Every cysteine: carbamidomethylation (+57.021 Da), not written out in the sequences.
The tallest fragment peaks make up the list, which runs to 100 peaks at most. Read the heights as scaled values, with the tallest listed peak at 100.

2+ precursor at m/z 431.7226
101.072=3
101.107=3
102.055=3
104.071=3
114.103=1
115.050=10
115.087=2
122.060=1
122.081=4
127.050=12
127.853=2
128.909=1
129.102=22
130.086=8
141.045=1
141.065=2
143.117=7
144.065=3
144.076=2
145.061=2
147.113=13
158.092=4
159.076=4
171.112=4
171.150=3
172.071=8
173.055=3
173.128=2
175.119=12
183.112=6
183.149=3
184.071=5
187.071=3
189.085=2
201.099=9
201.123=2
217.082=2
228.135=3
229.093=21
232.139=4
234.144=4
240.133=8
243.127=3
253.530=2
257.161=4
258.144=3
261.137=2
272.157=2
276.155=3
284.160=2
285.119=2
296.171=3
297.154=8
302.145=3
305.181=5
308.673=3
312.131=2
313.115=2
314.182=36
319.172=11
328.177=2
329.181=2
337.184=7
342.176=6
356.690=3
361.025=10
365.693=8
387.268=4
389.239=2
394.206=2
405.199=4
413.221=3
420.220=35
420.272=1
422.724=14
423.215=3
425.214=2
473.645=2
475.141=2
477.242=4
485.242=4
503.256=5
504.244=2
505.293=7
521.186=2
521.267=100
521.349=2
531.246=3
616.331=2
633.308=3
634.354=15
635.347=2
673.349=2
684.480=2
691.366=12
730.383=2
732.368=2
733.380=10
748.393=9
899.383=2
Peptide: GGGGLTTSGR [99%]
Molecular formula: C33H59N13O14; Mass error: +0.2 ppm; Share of listed intensity explained: 59%; Cleavages seen: 8 of 9; From protein: UBA domain-containing protein (AXG93_150s1030, A0A176WDX5); Protein's organism: Marchantia polymorpha; Precursor neutral mass: 861.431 Da; Order taken from the database: none
Ions assigned: 115.05 [b2]; 127.05 [internal SG-18]; 143.12 [internal GL-28]; 144.08 [a3]; 145.06 [internal SG]; 158.09 [y1-17]; 171.11 [internal GL]; 172.07 [b3]; 175.12 [y1]; 189.09 [internal TS]; 201.10 [a4]; 228.14 [internal GGL]; 229.09 [b4]; 232.14 [y2]; 261.14 [y5(2+)]; 302.15 [y3-17]; 308.67 [y6-18(2+)]; 314.18 [a5]; 319.17 [y3]; 329.18 [internal GGLT]; 337.18 [y7-18(2+)]; 342.18 [b5]; 365.69 [y8-18(2+)]; 394.21 [y9-18(2+)]; 420.22 [y4]; 425.21 [b6-18]; 503.26 [y5-18]; 504.24 [y5-17]; 521.27 [y5]; 634.35 [y6]; 691.37 [y7]; 730.38 [y8-18]; 748.39 [y8]

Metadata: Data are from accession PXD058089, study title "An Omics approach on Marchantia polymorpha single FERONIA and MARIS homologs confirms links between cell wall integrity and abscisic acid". Sampled organism(s): Marchantia polymorpha. Sample details: run type: fraction series; material: thallus with rhizoids; pooled conditions: Tak-1, Tak-2, Mpfer-1, Mpmri-1; extract: strong cation exchange fractionation; fraction: SCX fraction 6. The digesting enzyme was trypsin. Spectra were acquired by HCD fragmentation; the instrument was Q Exactive Plus.